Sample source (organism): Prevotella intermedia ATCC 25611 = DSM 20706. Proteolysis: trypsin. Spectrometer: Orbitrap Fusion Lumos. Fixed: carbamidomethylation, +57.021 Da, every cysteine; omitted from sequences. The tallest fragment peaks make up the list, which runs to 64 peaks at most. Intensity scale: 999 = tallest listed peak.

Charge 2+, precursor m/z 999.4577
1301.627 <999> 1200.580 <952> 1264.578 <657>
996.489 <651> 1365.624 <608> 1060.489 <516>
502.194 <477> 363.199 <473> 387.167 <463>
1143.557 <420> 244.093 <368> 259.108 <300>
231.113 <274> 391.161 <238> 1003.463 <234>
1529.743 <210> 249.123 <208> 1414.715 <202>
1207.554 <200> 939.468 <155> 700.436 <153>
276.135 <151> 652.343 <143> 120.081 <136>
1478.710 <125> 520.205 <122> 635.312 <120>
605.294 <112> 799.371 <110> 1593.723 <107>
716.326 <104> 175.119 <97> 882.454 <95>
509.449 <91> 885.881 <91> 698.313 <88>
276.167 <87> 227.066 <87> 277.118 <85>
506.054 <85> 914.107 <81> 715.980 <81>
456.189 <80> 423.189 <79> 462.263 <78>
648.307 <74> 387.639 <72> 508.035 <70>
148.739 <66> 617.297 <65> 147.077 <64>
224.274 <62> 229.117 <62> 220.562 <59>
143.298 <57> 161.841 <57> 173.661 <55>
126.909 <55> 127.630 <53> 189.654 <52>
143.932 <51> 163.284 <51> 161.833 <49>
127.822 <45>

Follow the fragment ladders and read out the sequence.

The precursor, m/z 999.4577 with charge state 2+, has neutral mass 1996.901 Da.

Here is the y series, read from the C-terminus and starting from water plus a proton (19.018):
y1 175.119: +156.101 = R
y2 276.167: +101.048 = T
y3 363.199: +87.032 = S
y4 462.263: +99.064 = V
y5 652.343: +190.080 = W(+3.99)
y6 799.371: +147.028 = M(+15.99)
y8 1003.463: +204.092 = maybe F + G; order not shown
y9 1060.489: +57.026 = G
y10 1207.554: +147.065 = F
y11 1264.578: +57.024 = G
y12 1365.624: +101.046 = T
y13 1478.710: +113.086 = L/I
y14 1593.723: +115.013 = D
Whole peptide (MH+) minus the last y ion: 404.19 = residues left unassigned

Start at 1.007 (a proton) and follow the b series from the N-terminus:
b2 277.118: +276.111 = maybe E + F; order not shown
b4 520.205: +243.087 = maybe D + Q, or E + N, or G + W; order not shown

Between the cleavages of b 277.118 and y 1593.723, by the precursor mass: 128.07 = Q

Reading, N- to C-terminus: [gap 276.111]QDLTGFG[gap 204.092]M[Oxidation]W[Trp->Kynurenin]VSTR (unresolved stretches are given as masses). Read L as L or I.

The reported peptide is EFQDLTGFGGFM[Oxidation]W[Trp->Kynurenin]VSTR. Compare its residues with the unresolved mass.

EF accounts for the 276.111 gap (calc. 276.111).
GF accounts for the 204.092 gap (calc. 204.090).
The whole peptide comes to 1996.899 Da, against 1996.901 measured.

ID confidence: 0.90
Interpreted peaks:
imm. F: 120.081
y1: 175.119
internal-DL: 229.117
internal-QD: 244.093
a2: 249.123
b2-H2O: 259.108
internal-FQ: 276.135
y2: 276.167
b2: 277.118
y3: 363.199
b3-H2O: 387.167
internal-FQD: 391.161
y4: 462.263
b4-H2O: 502.194
b4: 520.205
y5-NH3: 635.312
y5: 652.343
b6-H2O: 716.326
y6: 799.371
y8-CH4SO: 939.468
y9-CH4SO: 996.489
y8: 1003.463
y9: 1060.489
y10-CH4SO: 1143.557
y11-CH4SO: 1200.580
y10: 1207.554
y11: 1264.578
y12-CH4SO: 1301.627
y12: 1365.624
y13-CH4SO: 1414.715
y13: 1478.710
y14-CH4SO: 1529.743
y14: 1593.723